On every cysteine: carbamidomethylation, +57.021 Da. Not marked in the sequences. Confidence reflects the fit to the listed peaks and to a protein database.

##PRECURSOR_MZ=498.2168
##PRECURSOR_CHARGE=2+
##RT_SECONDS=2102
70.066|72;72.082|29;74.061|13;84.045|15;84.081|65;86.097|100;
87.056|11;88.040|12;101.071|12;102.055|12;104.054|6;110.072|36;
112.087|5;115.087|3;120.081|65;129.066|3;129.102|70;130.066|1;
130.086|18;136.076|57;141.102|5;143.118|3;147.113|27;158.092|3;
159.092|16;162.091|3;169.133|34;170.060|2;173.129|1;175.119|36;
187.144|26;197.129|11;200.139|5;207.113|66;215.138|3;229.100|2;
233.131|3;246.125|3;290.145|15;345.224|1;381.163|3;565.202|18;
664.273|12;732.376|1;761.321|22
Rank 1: SFPVCDDR, probability 99%
Mods: only the fixed ones; Precursor mass error: +1.2 ppm; Bonds covered: 5 of 7; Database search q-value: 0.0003; Neutral mass: 994.419 Da; Residues the ladder does not order: S1-F2, C5-D6
Fragment ions:
mz,ion
70.066,P immonium
72.082,V immonium
88.040,D immonium
112.087,R-NH3 immonium
120.081,F immonium
158.092,y1-NH3
175.119,y1
207.113,a2
290.145,y2
381.163,y6^2
565.202,y4
664.273,y5
761.321,y6

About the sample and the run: Source organism: Arabidopsis thaliana. Sample details: strain: Col-0; material: roots; treatment: naphthyl acetic acid; dose: 5 µM; time: 3 days after treatment (17 days growth); medium: 0.3x Murashige and Skoog, 1% sucrose, liquid; extract: anti-GFP co-immunoprecipitation of crosslinked microsomes. Enzymatic digestion was performed using trypsin. These spectra were measured on Q Exactive.